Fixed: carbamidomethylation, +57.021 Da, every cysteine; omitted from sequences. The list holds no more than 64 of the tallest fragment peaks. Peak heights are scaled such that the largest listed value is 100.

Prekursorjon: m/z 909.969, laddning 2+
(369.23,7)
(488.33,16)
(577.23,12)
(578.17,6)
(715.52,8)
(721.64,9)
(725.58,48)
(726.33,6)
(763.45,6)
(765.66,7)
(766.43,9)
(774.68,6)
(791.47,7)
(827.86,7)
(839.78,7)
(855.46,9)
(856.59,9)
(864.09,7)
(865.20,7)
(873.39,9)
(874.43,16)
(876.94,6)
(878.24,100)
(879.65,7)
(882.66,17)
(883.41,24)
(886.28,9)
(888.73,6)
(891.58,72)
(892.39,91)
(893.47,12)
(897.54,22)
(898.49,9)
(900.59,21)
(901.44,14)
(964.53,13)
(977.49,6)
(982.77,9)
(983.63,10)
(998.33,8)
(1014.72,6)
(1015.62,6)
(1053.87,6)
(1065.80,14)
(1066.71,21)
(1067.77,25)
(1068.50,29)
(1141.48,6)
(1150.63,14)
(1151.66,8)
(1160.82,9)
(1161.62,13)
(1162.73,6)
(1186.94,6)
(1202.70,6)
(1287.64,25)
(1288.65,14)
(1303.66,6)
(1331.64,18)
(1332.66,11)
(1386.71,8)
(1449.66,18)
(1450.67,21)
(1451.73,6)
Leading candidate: TM(ox)IAVHWAYLEPMLK 0.90
PTMs: oxidation on M2
Elemental formula: C85H131N19O21S2
Theoretical neutral mass: 1817.9208 Da
Bonds covered: 7 of 14
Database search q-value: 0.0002
Protein: Fe-assimilating protein 1 (h43, Q9LD42)
Location: 281-295
Measured neutral mass: 1817.923 Da
Fragment ions: 488.33 [y4]; 893.47 [y7]; 964.53 [y8]; 1150.63 [y9]; 1287.64 [y10]; 1386.71 [y11]; 855.46 [b7]; 1202.70 [b10]; 1331.64 [b11]; 1303.66 [a11]; 1151.66 [y9 13C]; 1288.65 [y10 13C]; 1332.66 [b11 13C]

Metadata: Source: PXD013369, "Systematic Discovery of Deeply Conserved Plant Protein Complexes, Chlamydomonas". The sample is from Chlamydomonas reinhardtii. Conditions of this sample: run type: fraction series; strain: UTEX 2337 (cell wall-less); material: whole cells; extract: nuclear extract (CelLytic PN kit); method: size exclusion fractionation (BioSep-SEC-s4000), Orbitrap Fusion; fraction: 14. Protease used: trypsin. Fragments were measured at unit resolution, so match them within 0.5 m/z.